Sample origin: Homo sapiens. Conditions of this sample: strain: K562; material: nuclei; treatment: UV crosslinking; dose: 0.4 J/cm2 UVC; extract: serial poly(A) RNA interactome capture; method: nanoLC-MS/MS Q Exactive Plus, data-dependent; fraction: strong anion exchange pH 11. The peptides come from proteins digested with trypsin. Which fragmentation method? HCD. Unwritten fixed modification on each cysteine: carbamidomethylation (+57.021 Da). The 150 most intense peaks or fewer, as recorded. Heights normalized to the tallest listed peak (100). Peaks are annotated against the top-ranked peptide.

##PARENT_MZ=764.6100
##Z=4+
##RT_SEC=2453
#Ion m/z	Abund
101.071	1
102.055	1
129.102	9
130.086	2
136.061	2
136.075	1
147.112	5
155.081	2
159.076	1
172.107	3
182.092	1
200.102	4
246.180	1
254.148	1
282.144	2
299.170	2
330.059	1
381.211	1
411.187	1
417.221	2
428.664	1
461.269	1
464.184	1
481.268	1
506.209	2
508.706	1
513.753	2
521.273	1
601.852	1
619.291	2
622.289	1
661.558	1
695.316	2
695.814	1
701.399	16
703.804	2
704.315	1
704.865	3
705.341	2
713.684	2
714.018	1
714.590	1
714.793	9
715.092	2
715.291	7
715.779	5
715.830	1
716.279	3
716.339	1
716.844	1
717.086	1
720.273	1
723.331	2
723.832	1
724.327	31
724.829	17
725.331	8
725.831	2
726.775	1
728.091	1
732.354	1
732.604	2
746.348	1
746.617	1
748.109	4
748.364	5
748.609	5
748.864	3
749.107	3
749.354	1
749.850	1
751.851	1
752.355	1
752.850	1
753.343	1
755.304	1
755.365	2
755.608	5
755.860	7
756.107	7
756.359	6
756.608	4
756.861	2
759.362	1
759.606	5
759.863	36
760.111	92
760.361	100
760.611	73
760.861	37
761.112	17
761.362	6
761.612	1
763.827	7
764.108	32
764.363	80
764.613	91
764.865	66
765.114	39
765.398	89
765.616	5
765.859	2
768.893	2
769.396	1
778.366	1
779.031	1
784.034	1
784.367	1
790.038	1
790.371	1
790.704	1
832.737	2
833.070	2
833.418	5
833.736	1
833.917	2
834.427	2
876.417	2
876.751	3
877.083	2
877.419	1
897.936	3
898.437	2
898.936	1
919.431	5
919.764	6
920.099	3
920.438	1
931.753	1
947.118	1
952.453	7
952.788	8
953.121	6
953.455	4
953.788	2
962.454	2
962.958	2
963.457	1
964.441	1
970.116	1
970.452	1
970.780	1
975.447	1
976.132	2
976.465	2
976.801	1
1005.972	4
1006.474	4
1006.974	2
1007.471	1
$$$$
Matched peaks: y1 147.112 | y2 246.180 | y4 461.269 | y6 705.341 | y7^2 417.221 | y8^2 481.268 | y13^2 704.865 | y14^2 768.893 | y15^2 833.418 | y16^2 897.936 | y17^2 962.454 | y18^2 1005.972 | y19^3 713.684 | y21^3 790.038 | y22^3 832.737 | y23^3 876.417 | y24^3 919.431 | y25^3 952.453 | y25^4 714.590 | y26^3 976.132 | y26^4 732.354 | b2 200.102 | b3 299.170 | b12^2 695.316 | b21^3 784.034 | b26^3 970.116 | y1-H2O 129.102 | y1-NH3 130.086 | b2-H2O 182.092 | b3-NH3 282.144 | b4-NH3 411.187 | b9-H2O^2 513.753 | a1 101.071 | a2 172.107 | precursor-H2O^4 759.863 | precursor-NH3^4 760.111 | precursor^4 764.363 | Imm-E 102.055 | b12^2 M+1 695.814 | y19^3 M+1 714.018 | y26^4 M+1 732.604 | precursor-NH3^4 M+1 760.361 | precursor-NH3^4 M+2 760.611 | precursor-NH3^4 M+3 760.861 | precursor^4 M+1 764.613 | precursor^4 M+2 764.865 | precursor^4 M+3 765.114 | y14^2 M+1 769.396 | b21^3 M+1 784.367 | y21^3 M+1 790.371 | y21^3 M+2 790.704 | y22^3 M+1 833.070 | y15^2 M+1 833.917 | y23^3 M+1 876.751 | y23^3 M+2 877.083 | y23^3 M+3 877.419 | y16^2 M+1 898.437 | y16^2 M+2 898.936 | y24^3 M+1 919.764 | y24^3 M+2 920.099 | y24^3 M+3 920.438 | y25^3 M+1 952.788 | y25^3 M+2 953.121 | y25^3 M+3 953.455 | y17^2 M+1 962.958 | y17^2 M+2 963.457 | b26^3 M+1 970.452 | b26^3 M+2 970.780 | y26^3 M+1 976.465 | y26^3 M+2 976.801 | y18^2 M+1 1006.474 | y18^2 M+2 1006.974 | y18^2 M+3 1007.471
Candidate: QAVEMKNDKSEEEQSSSSVKKDETNVK at M+1
Match confidence: tentative, 60%
Runners-up: QAVEMKN[+0.9840]DKSEEEQSSSSVKKDETNVK, speculative, 30%